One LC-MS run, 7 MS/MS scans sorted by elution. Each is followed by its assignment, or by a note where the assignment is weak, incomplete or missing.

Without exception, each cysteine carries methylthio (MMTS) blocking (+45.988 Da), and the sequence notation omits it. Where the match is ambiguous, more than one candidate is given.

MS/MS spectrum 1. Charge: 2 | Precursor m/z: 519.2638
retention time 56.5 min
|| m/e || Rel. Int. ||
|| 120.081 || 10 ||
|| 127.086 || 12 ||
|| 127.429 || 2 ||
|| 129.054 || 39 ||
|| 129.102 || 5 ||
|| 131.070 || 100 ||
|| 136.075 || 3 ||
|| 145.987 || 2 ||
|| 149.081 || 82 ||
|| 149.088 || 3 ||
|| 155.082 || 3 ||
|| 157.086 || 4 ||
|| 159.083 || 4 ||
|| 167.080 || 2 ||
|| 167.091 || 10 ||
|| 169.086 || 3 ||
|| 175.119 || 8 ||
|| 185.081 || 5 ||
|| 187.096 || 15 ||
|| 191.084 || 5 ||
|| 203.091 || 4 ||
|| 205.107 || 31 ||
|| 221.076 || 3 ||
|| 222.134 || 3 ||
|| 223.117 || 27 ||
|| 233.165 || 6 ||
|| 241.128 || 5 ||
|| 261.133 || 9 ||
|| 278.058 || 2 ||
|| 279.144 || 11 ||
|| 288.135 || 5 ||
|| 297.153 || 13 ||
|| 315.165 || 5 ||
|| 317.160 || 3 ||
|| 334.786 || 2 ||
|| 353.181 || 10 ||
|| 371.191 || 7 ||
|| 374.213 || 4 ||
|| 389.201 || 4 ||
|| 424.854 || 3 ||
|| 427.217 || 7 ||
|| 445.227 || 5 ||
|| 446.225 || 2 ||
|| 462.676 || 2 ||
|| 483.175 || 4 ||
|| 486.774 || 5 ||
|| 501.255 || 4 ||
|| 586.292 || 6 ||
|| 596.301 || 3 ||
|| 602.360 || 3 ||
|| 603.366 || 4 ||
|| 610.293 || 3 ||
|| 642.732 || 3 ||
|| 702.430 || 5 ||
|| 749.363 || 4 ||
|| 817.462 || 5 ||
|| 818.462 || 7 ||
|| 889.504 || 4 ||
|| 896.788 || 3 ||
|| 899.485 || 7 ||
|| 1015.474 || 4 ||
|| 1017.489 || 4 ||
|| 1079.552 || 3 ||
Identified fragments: no assignments
Ranking: no reliable match

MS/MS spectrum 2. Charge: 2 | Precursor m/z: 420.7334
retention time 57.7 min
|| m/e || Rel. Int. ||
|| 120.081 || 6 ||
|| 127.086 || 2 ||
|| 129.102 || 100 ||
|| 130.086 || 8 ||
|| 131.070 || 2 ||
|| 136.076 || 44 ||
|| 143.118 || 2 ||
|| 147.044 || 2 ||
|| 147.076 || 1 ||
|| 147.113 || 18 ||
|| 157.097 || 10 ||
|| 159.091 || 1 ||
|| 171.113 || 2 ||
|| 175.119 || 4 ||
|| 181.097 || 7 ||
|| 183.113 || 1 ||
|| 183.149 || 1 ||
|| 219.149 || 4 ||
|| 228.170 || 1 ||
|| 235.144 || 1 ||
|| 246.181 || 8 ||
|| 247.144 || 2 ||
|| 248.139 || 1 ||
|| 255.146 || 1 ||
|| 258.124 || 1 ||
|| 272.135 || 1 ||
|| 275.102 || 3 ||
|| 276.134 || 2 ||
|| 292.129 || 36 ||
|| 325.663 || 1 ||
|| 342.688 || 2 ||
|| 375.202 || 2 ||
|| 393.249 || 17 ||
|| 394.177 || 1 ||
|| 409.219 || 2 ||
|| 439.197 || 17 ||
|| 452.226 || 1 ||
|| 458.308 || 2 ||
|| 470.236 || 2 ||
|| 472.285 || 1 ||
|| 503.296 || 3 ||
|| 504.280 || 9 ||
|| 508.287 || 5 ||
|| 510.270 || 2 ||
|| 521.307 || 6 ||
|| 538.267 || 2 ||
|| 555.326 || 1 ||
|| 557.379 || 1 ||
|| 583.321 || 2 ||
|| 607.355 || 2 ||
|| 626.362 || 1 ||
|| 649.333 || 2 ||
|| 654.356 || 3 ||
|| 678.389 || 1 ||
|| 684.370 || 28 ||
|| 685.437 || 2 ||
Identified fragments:
- 129.102: a2
- 136.076: imm. Y
- 292.129: int(YQ)
- 684.370: y5
- 147.113: y1
- 393.249: y3
- 439.197: int(YQF)
- 157.097: b2
- 504.280: y4-NH3
- 130.086: y1-NH3
- 246.181: y2
- 521.307: y4
- 120.081: imm. F
- 219.149: int(FV-CO)
- 503.296: y4-H2O
- 247.144: int(FV)
- 375.202: int(QFV)
- 276.134: int(QF)
- 538.267: int(VYQF)
- 342.688: y5 2+
- 248.139: int(QF-CO)
- 228.170: y2-H2O
Ranking:
  GVYQFVK | moderate

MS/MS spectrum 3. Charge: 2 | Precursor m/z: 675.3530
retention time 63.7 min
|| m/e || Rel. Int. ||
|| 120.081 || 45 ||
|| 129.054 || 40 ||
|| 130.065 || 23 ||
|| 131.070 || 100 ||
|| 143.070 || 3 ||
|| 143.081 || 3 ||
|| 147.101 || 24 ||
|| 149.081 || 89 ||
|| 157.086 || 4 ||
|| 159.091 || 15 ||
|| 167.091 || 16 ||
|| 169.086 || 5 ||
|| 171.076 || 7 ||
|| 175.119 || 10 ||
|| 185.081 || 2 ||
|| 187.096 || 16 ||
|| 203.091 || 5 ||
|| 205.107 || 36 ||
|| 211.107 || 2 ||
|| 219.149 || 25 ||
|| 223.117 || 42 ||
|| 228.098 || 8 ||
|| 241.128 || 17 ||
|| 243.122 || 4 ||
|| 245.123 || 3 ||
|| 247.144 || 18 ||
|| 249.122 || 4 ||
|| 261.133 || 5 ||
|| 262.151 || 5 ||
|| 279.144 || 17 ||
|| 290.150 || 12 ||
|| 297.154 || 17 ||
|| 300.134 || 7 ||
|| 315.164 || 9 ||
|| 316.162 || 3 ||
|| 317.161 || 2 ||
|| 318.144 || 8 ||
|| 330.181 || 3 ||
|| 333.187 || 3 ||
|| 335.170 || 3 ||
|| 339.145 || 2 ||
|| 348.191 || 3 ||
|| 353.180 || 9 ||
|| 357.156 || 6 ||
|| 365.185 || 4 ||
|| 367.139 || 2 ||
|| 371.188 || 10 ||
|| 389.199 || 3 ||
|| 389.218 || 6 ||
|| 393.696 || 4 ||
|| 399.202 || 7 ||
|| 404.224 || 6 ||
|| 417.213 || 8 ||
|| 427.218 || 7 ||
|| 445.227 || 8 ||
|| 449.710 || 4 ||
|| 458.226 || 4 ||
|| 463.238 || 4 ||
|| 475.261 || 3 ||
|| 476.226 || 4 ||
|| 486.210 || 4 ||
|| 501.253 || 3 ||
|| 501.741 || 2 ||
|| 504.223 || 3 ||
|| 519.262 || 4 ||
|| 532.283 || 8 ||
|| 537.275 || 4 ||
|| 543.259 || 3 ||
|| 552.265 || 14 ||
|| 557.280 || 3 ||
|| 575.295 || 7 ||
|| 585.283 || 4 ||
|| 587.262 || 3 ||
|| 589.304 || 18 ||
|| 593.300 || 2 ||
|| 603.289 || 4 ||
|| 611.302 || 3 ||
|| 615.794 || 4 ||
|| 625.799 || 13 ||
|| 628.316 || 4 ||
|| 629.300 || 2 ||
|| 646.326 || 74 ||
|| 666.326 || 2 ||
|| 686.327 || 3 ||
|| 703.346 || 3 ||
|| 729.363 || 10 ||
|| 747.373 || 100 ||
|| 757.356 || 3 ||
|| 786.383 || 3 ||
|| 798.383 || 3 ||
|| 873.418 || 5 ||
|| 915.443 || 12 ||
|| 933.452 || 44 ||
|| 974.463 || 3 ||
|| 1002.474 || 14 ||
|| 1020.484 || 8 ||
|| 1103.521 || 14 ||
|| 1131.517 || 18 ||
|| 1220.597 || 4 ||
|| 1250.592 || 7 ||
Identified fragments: no assignments
Ranking: unknown

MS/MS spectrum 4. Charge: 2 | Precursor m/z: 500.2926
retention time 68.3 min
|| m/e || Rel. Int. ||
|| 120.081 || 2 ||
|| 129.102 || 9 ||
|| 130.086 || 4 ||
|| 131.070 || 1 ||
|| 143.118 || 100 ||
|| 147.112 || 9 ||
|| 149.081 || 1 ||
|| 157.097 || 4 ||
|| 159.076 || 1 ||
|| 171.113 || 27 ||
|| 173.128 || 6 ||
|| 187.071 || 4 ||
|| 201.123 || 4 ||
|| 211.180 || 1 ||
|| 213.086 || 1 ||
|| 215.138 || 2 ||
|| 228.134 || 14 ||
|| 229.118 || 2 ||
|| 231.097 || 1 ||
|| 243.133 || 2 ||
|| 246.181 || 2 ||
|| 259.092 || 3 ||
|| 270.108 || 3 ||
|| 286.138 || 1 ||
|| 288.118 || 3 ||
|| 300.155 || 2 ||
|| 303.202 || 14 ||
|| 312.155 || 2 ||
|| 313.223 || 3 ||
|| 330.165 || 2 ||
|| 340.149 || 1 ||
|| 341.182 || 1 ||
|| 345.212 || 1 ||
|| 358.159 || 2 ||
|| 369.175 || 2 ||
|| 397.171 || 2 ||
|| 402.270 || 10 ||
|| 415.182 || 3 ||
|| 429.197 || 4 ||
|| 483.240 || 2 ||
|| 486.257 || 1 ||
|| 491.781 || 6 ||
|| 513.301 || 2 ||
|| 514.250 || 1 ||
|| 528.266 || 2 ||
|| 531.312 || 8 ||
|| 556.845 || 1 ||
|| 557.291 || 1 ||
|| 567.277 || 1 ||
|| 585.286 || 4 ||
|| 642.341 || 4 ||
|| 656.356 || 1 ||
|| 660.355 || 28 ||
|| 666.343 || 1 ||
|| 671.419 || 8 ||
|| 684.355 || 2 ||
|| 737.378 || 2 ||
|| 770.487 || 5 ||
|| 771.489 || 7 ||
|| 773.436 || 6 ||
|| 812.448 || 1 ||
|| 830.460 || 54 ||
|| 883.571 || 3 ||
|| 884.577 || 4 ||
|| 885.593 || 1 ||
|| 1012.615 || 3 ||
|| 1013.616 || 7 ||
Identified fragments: no assignments
Ranking: no confident match
Some peaks fit a peptide that may have been co-isolated: VGETVELVGLRPTK/3 at m/z 499.96, with y1 147.112, b2 157.097, b3 286.138, y3 345.212, b5 486.257, y6 671.419, y7 770.487, y8 883.571, y9 1012.615

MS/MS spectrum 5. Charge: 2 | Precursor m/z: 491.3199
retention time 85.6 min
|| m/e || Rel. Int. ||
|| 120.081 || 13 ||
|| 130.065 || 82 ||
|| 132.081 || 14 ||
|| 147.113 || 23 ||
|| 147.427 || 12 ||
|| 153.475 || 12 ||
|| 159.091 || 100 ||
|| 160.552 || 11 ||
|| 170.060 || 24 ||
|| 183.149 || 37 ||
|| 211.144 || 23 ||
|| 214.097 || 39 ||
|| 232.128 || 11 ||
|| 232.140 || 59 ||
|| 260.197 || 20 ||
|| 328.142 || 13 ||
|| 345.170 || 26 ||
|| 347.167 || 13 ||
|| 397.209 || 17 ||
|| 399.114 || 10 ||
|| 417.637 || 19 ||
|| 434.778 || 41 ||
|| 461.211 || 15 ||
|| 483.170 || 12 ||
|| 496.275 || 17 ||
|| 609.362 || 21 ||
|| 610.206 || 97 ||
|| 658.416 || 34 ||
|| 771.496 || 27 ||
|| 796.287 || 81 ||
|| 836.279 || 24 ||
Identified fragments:
- 434.778: y8 2+
- 183.149: a2
- 658.416: y6
- 771.496: y7
- 211.144: b2
- 147.113: y1
- 609.362: b6
- 260.197: y2
- 496.275: int(PLDAV)
- 397.209: int(PLDA)
Ranking:
  LPLDAVIIK | strong
Formula: C47H84N10O12; Calculated monoisotopic mass: 980.6270 Da; Cleavages seen: 6 of 8
Likely also present: WWCNDGR/2 at m/z 491.69, with y2 232.140, y3 347.167, y4 461.211, y5 610.206, y6 796.287

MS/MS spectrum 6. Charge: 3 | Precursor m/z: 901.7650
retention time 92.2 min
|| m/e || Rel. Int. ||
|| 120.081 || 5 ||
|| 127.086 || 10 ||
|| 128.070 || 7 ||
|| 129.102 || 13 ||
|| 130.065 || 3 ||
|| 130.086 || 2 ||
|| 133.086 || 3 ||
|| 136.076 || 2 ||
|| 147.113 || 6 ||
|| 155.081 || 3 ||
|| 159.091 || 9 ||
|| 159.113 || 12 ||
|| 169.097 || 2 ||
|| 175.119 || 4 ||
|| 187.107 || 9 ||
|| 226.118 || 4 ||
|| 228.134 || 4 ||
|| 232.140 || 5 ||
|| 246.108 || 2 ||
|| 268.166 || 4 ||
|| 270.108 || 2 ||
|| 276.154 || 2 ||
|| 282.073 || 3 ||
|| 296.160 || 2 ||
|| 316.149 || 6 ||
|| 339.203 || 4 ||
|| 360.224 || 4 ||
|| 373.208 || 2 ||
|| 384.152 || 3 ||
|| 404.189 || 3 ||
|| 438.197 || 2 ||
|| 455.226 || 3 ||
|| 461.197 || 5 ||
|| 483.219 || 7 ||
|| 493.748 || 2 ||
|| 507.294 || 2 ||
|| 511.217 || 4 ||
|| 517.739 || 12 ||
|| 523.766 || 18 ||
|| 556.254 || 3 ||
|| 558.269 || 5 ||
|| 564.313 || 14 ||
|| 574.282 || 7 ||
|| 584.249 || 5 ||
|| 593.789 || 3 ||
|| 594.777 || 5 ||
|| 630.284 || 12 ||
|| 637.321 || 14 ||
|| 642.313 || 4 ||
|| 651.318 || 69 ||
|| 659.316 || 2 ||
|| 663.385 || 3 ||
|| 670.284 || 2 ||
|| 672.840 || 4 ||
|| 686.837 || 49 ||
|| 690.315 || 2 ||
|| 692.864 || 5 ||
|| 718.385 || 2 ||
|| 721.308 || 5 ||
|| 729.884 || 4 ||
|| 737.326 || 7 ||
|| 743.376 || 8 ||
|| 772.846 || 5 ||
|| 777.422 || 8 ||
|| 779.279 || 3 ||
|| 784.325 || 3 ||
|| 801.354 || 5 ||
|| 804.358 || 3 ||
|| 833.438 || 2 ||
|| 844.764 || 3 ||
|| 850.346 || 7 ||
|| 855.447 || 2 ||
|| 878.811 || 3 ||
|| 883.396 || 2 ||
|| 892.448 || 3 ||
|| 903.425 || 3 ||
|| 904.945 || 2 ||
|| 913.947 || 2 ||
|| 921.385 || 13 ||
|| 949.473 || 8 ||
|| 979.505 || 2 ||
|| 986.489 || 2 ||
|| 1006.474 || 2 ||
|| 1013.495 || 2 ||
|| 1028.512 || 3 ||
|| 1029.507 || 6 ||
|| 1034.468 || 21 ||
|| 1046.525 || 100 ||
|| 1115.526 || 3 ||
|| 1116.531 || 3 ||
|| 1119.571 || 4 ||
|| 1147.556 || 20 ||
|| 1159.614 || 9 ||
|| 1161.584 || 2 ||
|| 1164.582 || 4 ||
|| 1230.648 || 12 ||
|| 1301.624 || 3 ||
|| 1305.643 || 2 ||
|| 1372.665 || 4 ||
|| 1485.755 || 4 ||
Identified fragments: no assignments
Ranking: no confident match

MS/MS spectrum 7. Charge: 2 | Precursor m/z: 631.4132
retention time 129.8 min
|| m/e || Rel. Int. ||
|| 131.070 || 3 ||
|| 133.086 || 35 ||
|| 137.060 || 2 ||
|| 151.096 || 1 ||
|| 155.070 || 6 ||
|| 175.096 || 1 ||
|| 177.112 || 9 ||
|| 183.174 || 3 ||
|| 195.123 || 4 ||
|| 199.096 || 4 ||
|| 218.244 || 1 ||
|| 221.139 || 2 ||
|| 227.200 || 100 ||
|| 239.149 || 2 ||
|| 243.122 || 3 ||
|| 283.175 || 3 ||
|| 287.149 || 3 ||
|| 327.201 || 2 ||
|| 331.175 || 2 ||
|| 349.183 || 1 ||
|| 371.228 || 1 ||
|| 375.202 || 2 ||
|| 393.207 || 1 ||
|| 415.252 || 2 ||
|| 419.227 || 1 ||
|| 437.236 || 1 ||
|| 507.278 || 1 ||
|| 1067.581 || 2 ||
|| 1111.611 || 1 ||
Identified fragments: no assignments
Ranking: no peptide assigned

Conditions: Sample species: Marchantia polymorpha. Protease for the digest: trypsin. Mass spectrometer: Orbitrap Exploris 480. Fragmentation method: HCD.